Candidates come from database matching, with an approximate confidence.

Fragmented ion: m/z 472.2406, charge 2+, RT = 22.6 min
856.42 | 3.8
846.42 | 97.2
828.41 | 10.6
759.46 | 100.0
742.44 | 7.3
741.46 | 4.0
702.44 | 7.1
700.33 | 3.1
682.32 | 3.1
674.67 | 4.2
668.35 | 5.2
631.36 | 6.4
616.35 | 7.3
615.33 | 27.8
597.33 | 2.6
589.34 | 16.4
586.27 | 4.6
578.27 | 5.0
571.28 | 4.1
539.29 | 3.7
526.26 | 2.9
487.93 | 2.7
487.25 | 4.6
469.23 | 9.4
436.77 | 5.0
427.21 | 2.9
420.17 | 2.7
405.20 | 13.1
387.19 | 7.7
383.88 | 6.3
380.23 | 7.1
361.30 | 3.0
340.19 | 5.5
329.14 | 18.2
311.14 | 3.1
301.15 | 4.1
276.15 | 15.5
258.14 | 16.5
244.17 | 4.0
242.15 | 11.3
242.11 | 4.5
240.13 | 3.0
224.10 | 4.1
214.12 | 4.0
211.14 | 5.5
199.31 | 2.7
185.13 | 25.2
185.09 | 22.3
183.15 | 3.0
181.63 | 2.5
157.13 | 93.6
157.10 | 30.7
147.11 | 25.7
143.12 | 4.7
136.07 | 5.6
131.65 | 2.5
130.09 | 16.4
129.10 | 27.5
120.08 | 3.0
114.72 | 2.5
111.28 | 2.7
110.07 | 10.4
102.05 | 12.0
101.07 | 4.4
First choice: PSGSPLEEK, 99%
Mods: none; Error: +0.9 ppm; Intensity explained: 48%; Backbone bonds with an ion: 7 of 8; Source protein: Matrilin-2 (MATN2, O00339); Organism: Homo sapiens
Matched peaks: 846.42: y(8) | 157.10: a(2) | 615.33: y(5) | 129.10: y(1)-18 | 147.11: y(1) | 185.09: b(2) | 329.14: b(4) | 258.14: y(2)-18 | 130.09: y(1)-17 | 276.15: y(2) | 405.20: y(3) | 102.05: immonium E | 828.41: y(8)-18 | 387.19: y(3)-18 | 211.14: PL internal | 340.19: PLE internal | 242.11: b(3) | 301.15: a(4) | 224.10: b(3)-18 | 214.12: a(3) | 539.29: b(6) | 311.14: b(4)-18 | 183.15: PL-28 internal

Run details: Taxon: Homo sapiens. Proteins were cut into peptides with trypsin. Precursor fragmentation: HCD.